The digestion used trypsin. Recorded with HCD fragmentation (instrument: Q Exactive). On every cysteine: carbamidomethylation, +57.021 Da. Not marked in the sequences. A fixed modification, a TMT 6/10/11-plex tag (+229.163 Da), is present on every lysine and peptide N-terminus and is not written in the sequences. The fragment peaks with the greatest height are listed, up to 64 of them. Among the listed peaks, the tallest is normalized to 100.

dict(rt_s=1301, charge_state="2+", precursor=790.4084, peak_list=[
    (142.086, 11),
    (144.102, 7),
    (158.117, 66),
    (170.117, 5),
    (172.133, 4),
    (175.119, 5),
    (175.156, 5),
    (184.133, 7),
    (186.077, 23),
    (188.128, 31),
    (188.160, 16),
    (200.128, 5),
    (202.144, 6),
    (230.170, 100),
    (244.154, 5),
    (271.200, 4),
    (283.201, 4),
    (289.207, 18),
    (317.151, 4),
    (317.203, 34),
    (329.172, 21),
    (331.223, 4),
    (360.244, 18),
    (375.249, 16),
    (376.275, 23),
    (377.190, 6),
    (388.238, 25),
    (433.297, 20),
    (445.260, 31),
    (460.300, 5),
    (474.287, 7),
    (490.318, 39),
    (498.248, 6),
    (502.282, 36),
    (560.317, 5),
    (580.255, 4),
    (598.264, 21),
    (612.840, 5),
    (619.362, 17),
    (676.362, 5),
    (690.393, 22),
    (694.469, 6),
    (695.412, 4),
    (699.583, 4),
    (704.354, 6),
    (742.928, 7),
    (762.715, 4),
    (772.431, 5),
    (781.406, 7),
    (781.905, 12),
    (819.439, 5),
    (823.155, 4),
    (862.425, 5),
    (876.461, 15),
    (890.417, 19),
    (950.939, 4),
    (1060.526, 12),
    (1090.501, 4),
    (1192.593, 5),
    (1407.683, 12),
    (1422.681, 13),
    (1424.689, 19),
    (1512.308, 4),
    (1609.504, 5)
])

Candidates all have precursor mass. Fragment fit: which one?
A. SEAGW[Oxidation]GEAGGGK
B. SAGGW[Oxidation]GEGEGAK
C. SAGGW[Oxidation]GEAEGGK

SAGGW[Oxidation]GEAEGGK, labeled C. Per candidate, the matched b and y ions number 5 for A, 11 for B and 15 for C.

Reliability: fairly confident, 90%
Peaks accounted for:
mz,ion
230.170,intact tag
289.207,a1+
317.203,b1+
360.244,a2+
376.275,y1+
388.238,b2+
433.297,y2+
445.260,b3+
474.287,a4+
490.318,y3+
502.282,b4+
619.362,y4+
676.362,a5+
690.393,y5+
704.354,b5+
781.406,precursor-H2O++
781.905,precursor-NH3++
819.439,y6+
862.425,a7+
876.461,y7+
890.417,b7+
1060.526,y8-H2O+
1090.501,b9+
1192.593,y10+